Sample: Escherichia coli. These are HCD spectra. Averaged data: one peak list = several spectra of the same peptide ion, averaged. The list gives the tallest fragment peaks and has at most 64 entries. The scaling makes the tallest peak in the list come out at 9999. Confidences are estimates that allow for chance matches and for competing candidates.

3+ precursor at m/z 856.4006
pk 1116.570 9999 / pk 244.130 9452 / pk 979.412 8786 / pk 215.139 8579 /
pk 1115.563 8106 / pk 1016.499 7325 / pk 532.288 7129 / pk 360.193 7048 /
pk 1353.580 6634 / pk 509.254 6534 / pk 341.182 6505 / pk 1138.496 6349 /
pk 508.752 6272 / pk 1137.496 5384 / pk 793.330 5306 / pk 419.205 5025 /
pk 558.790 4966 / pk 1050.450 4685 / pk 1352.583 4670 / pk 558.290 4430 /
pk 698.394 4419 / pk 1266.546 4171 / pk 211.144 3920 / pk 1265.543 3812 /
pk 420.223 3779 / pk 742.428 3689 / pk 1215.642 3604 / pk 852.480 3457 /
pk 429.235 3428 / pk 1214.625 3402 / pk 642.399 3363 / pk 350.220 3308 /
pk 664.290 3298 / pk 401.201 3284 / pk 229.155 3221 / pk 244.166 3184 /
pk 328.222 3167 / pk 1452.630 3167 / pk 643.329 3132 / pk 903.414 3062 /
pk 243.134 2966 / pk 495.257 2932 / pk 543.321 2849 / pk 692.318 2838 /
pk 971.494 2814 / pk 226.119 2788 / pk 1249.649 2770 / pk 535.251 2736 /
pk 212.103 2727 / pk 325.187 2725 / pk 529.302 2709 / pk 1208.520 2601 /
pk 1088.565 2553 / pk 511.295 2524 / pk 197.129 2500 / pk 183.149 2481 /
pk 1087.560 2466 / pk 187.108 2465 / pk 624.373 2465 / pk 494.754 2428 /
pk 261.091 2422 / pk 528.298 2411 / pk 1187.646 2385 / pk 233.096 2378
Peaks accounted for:
ion	m/z
b9	1116.570
int. VSG	244.130
y7	979.412
y18++	1016.499
y12 13C	1353.580
b8++	509.254
y9 13C	1138.496
y9	1137.496
y6	793.330
b9++	558.790
y8	1050.450
y12	1352.583
y11 13C	1266.546
y11	1265.543
y3	420.223
b10	1215.642
y5	664.290
b11-NH3++	643.329
b5	692.318
int. VSG-H2O	226.119
y4	535.251
y10	1208.520
a9	1088.565
b2	261.091
a2	233.096
Top hit: MEQFRPN[+0.9840]LVVSGASAWEEDSWK
ID confidence: 0.99
Monoisotopic mass: 2566.1798 Da | Share of listed intensity explained: 45% | Bond coverage: 15 of 21